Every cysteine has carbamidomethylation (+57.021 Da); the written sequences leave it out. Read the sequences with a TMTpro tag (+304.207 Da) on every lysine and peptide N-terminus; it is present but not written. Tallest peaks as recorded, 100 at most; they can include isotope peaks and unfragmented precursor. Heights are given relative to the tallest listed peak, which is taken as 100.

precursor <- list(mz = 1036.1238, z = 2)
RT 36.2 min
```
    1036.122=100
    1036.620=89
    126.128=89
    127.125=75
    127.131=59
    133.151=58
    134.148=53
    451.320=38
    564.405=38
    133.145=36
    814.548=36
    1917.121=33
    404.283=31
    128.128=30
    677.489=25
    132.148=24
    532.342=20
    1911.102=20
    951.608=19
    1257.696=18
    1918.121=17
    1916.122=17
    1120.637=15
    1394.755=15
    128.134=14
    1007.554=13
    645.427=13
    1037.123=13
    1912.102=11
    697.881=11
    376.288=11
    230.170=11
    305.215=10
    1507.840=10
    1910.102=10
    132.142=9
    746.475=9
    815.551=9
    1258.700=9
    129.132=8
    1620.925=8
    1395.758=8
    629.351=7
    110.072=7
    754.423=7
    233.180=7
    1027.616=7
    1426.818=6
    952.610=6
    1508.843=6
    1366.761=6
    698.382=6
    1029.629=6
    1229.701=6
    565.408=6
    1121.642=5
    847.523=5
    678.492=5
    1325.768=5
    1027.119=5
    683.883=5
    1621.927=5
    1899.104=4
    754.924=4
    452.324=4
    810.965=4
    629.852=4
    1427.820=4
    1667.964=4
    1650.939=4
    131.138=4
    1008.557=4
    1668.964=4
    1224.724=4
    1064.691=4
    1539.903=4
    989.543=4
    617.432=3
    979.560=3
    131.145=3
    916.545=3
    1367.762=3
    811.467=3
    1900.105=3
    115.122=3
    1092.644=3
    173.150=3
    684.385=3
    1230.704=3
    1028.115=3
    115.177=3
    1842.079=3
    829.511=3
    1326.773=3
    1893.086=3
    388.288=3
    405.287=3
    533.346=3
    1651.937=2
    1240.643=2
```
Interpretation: VQLTTCIHHIIK (99%)
Modified residues: only the fixed ones; Mass error: +3.0 ppm; Share of listed intensity explained: 88%; Organism: Homo sapiens; Precursor neutral mass: 2070.233 Da; Order not fixed by the main ion series: none
Peak assignments:
- precursor 2+, 1036.122
- precursor 2+ isotope, 1036.620
- reporter ion, 126.128
- reporter ion, 127.125
- reporter ion, 127.131
- reporter ion, 133.151
- reporter ion, 134.148
- y1, 451.320
- y2, 564.405
- reporter ion, 133.145
- y4, 814.548
- b1, 404.283
- reporter ion, 128.128
- y3, 677.489
- reporter ion, 132.148
- b2, 532.342
- y5, 951.608
- b8, 1257.696
- b7, 1120.637
- b9, 1394.755
- reporter ion, 128.134
- b6, 1007.554
- b3, 645.427
- precursor 2+ 2nd isotope, 1037.123
- b9 2+, 697.881
- a1, 376.288
- whole tag, 305.215
- b10, 1507.840
- reporter ion, 132.142
- b4, 746.475
- y4 isotope, 815.551
- b8 isotope, 1258.700
- reporter ion, 129.132
- b11, 1620.925
- b9 isotope, 1395.758
- b8 2+, 629.351
- Imm-H, 110.072
- b10 2+, 754.423
- precursor-H2O 2+ isotope, 1027.616
- y9, 1426.818
- y5 isotope, 952.610
- b10 isotope, 1508.843
- a9, 1366.761
- b9 2+ isotope, 698.382
- a8, 1229.701
- y2 isotope, 565.408
- b7 isotope, 1121.642
- b5, 847.523
- y3 isotope, 678.492
- y8, 1325.768
- precursor-H2O 2+, 1027.119
- b11 isotope, 1621.927
- b10 2+ isotope, 754.924
- y1 isotope, 452.324
- b11 2+, 810.965
- b8 2+ isotope, 629.852
- y9 isotope, 1427.820
- y11, 1667.964
- y11-NH3, 1650.939
- reporter ion, 131.138
- b6 isotope, 1008.557
- y11 isotope, 1668.964
- y7, 1224.724
- y6, 1064.691
- y10, 1539.903
- b6-H2O, 989.543
- a3, 617.432
- a6, 979.560
- reporter ion, 131.145
- a9 isotope, 1367.762
- b11 2+ isotope, 811.467
- a7, 1092.644
- a8 isotope, 1230.704
- precursor-H2O 2+ 2nd isotope, 1028.115
- b5-H2O, 829.511
- y8 isotope, 1326.773
- b1 isotope, 405.287
- b2 isotope, 533.346
- y11-NH3 isotope, 1651.937

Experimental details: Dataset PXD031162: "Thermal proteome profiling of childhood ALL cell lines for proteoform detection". This sample is of Homo sapiens origin. Recorded for this sample: material: cells; health: childhood B cell precursor acute lymphoblastic leukemia; extract: soluble protein after heat treatment; fraction: 57. The digestion used trypsin. Acquisition details: instrument Q Exactive HF, fragmentation HCD.